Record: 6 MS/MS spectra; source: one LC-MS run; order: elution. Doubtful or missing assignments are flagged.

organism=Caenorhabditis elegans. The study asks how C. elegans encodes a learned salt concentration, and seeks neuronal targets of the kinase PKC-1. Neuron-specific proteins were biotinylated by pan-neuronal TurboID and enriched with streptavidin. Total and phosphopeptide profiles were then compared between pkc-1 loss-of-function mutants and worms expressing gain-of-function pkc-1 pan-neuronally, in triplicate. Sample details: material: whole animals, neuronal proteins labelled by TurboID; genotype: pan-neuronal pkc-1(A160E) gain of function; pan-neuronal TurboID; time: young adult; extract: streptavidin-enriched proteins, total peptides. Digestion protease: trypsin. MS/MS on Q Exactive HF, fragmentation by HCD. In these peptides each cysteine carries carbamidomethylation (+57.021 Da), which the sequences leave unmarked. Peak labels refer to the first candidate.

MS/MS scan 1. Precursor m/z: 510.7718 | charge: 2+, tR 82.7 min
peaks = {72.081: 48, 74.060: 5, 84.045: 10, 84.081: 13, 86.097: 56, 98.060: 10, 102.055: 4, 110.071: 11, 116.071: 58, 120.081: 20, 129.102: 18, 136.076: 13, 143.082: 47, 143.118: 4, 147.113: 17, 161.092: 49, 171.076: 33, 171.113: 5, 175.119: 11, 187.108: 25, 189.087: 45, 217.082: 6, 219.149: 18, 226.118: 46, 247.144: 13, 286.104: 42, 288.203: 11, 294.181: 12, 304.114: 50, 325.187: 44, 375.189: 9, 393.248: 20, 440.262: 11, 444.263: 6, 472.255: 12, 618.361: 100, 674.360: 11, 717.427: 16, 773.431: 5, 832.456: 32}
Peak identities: 147.113 is y1 | 294.181 is y2 | 393.248 is y3 | 618.361 is y5 | 717.427 is y6 | 832.456 is y7 | 189.087 is b2 | 304.114 is b3 | 129.102 is y1-H2O | 171.076 is b2-H2O | 286.104 is b3-H2O | 161.092 is a2 | 217.082 is TD internal | 219.149 is VF-CO internal | 226.118 is PQ internal | 247.144 is VF internal | 325.187 is VPQ internal | 472.255 is PQVF internal | 72.081 is V immonium | 74.060 is T immonium | 84.045 is Q-NH3 immonium | 84.081 is K-NH3 immonium | 120.081 is F immonium
Match: STDVPQVFK (secure, 99%)
PTMs: none
Monoisotopic mass: 1019.5288 Da
Mass error: +0.3 ppm
From protein: Probable glycylpeptide N-tetradecanoyltransferase (nmt-1, P46548)
Residues the ladder does not order: S1-T2, P5-Q6

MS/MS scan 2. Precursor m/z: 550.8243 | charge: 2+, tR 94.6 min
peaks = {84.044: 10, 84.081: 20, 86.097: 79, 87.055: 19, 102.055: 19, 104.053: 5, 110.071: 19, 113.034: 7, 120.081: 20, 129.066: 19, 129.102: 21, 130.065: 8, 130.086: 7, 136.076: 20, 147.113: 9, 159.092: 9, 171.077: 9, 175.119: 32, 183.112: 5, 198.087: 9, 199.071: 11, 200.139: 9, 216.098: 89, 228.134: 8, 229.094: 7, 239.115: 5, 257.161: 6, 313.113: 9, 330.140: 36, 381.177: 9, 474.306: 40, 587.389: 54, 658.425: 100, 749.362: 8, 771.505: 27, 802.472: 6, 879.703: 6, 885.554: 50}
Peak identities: 175.119 is y1 | 474.306 is y4 | 587.389 is y5 | 658.425 is y6 | 771.505 is y7 | 885.554 is y8 | 216.098 is b2 | 330.140 is b3 | 257.161 is y2-NH3 | 198.087 is b2-H2O | 199.071 is b2-NH3 | 313.113 is b3-NH3 | 200.139 is NL-CO internal | 228.134 is NL internal | 229.094 is NN internal | 86.097 is L/I immonium | 87.055 is N immonium
Match: TNNLALSIVR (secure, 99%)
PTMs: none
Monoisotopic mass: 1099.6350 Da
Mass error: -0.8 ppm
From protein: Dolichyl-diphosphooligosaccharide--protein glycosyltransferase 48 kDa subunit (ostb-1, P45971)
Residues the ladder does not order: T1-N2, S7-V9

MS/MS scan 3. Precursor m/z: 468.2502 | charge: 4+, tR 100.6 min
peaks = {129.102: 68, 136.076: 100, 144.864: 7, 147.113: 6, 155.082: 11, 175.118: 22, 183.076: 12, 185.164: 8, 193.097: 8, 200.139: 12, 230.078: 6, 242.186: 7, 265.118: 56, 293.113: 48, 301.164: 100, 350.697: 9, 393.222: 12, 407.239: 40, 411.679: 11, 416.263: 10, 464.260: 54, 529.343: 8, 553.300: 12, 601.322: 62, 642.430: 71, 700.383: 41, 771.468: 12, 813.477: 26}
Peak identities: 175.118 is y1 | 393.222 is y3 | 464.260 is y4 | 601.322 is y5 | 301.164 is y5++ | 700.383 is y6 | 350.697 is y6++ | 813.477 is y7 | 407.239 is y7++ | 183.076 is b2-H2O | 553.300 is b5-H2O | 230.078 is DN internal | 242.186 is LK internal
Match: EALKESGDNILVHAFAR (probable, 90%)
PTMs: none
Monoisotopic mass: 1868.9745 Da
Mass error: -1.5 ppm
From protein: NADAR domain-containing protein (CELE_F40F8.11, Q0G828)
Residues the ladder does not order: E1-I10, F15-A16
Likely also present: YELLQLR [z=2] - 293.113 is b2 | 416.263 is y3 | 529.343 is y4 | 642.430 is y5 | 771.468 is y6

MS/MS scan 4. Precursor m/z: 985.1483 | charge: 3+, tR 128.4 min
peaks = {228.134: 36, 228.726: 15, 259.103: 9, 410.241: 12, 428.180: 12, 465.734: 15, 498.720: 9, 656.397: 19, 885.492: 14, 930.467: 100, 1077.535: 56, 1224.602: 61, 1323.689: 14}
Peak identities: 930.467 is y8 | 465.734 is y8++ | 1077.535 is y9 | 1224.602 is y10 | 1323.689 is y11 | 228.134 is b2
Match: LNSVAGWSLACGQSQAVFFPTNEQSVR (uncertain, 60%)

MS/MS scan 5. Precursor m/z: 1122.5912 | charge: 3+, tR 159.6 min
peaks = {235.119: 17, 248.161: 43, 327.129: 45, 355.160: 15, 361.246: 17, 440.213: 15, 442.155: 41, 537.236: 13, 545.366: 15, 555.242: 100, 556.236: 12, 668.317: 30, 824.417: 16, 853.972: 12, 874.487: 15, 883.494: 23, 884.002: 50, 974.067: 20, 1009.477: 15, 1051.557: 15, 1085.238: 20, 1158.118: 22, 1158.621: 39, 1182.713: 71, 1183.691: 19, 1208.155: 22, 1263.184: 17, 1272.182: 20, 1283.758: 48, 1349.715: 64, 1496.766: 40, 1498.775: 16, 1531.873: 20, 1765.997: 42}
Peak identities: 248.161 is y2 | 361.246 is y3 | 545.366 is y5 | 1182.713 is y11 | 1283.758 is y12 | 1531.873 is y14 | 1765.997 is y16 | 883.494 is y16++ | 1158.118 is y21++ | 1349.715 is y25++ | 440.213 is b4 | 555.242 is b5 | 668.317 is b6 | 824.417 is b8 | 1051.557 is b10 | 874.487 is y16-H2O++ | 1263.184 is y23-NH3++ | 537.236 is b5-H2O | 235.119 is PH internal | 327.129 is PND internal | 355.160 is PEQ internal | 442.155 is PNDD internal | 1158.621 is y21++ isotope
Match: LPNDDIGVQVSYLGEPHTFTPEQVLAALLTK (probable, 90%)
PTMs: none
Monoisotopic mass: 3364.7555 Da
Mass error: -1.1 ppm
From protein: Heat shock protein 110 (hsp-110, Q05036)
Residues the ladder does not order: L1-D4, G7-V8, Q9-V10, S11-E15, P16-H17, T18-F19, P21-A26, A27-L28, T30-K31

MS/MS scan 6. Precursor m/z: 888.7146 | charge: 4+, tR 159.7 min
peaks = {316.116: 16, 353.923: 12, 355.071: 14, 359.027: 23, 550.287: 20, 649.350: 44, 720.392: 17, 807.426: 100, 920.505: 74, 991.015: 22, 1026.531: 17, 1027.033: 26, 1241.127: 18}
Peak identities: 550.287 is y4 | 649.350 is y5 | 720.392 is y6 | 807.426 is y7 | 920.505 is y8
Match: GAAVFESVHGTAPDIAGQDKANPTALLLSAVMMLR (uncertain, 60%)